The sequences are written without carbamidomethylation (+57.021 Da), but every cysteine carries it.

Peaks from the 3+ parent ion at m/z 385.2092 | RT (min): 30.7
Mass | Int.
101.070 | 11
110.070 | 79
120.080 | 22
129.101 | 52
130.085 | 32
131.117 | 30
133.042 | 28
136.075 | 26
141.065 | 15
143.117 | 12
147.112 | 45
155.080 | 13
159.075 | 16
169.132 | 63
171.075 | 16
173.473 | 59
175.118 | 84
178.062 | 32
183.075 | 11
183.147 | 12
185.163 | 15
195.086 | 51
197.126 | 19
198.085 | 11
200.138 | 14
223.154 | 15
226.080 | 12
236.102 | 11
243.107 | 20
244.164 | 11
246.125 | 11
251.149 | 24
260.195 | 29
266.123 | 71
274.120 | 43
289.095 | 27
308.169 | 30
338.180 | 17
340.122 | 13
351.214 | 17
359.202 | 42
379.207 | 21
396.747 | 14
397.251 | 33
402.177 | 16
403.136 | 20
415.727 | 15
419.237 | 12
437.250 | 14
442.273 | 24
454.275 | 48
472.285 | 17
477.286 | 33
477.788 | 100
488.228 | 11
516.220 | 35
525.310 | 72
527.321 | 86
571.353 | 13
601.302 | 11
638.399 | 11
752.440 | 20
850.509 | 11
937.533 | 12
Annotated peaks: 147.112 y1+ +K, 260.195 y2+ +L, 397.251 y3+ +H, 454.275 y4+ +G, 525.310 y5+ +A, 638.399 y6+ +L, 752.440 y7+ +N, 274.120 b2+ +LC, 402.177 b3+ +Q, 516.220 b4+ +N, 129.101 y1-H2O+, 130.085 y1-NH3+, 437.250 y4-NH3+, 246.125 a2+, 488.228 a4+, 379.207 precursor-H2O+++, 266.123 int AGH, 308.169 int GHL, 403.136 int CQN, 101.070 Imm-Q, 110.070 Imm-H, 133.042 Imm-C(cam)
Candidates:
#1 LCQNLAGHLK | 0.99
Mods: only the fixed ones
Formula: C49H84N16O14S
Error: -1.4 ppm
Observed mass: 1152.606 Da
Residues the ladder does not order: L1-C2

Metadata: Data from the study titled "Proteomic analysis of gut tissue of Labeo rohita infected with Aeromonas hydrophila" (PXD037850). The specimen is from Labeo rohita. Digestion enzyme: trypsin. Acquisition: HCD on Orbitrap Fusion.